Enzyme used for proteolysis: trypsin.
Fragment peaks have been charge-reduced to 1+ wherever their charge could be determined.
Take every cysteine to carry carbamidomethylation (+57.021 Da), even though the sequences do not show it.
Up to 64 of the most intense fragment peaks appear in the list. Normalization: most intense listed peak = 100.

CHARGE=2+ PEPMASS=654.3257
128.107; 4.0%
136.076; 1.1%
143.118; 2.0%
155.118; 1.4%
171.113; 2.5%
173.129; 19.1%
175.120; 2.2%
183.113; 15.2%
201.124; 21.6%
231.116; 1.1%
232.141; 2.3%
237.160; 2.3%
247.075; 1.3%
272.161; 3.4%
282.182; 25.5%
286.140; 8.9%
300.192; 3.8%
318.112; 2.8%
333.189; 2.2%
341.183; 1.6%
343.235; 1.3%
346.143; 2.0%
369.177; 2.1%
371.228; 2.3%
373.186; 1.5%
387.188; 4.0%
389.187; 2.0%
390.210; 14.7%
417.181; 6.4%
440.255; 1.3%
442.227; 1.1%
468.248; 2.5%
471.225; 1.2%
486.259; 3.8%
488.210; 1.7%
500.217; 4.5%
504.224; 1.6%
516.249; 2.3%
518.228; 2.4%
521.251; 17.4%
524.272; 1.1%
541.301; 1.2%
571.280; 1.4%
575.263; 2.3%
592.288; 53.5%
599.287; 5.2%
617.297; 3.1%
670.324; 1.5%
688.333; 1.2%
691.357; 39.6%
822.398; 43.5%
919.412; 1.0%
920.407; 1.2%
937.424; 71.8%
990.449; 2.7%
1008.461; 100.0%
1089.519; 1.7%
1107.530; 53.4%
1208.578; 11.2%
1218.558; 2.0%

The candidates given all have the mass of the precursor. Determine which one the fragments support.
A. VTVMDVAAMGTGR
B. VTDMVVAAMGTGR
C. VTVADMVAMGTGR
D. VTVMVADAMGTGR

C, which is VTVADMVAMGTGR.

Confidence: 99%
Peak annotations: 143.12 internal-VA-CO, 171.11 internal-VA, 173.13 a2, 175.12 y1, 183.11 b2-H2O, 201.12 b2, 231.12 internal-MV, 232.14 y2, 247.08 internal-DM, 272.16 internal-TVA, 282.18 b3-H2O, 286.14 internal-VAD, 300.19 b3, 318.11 internal-ADM, 333.19 y3, 343.24 a4, 346.14 internal-DMV, 371.23 b4, 373.19 y4-NH3, 387.19 internal-TVAD, 390.21 y4, 417.18 internal-VADM, 468.25 b5-H2O, 486.26 b5, 504.22 y5-NH3, 521.25 y5, 575.26 y6-NH3, 592.29 y6, 599.29 b6-H2O, 617.30 b6, 691.36 y7, 822.40 y8, 919.41 y9-H2O, 937.42 y9, 990.45 y10-H2O, 1008.46 y10, 1089.52 y11-H2O, 1107.53 y11, 1208.58 y12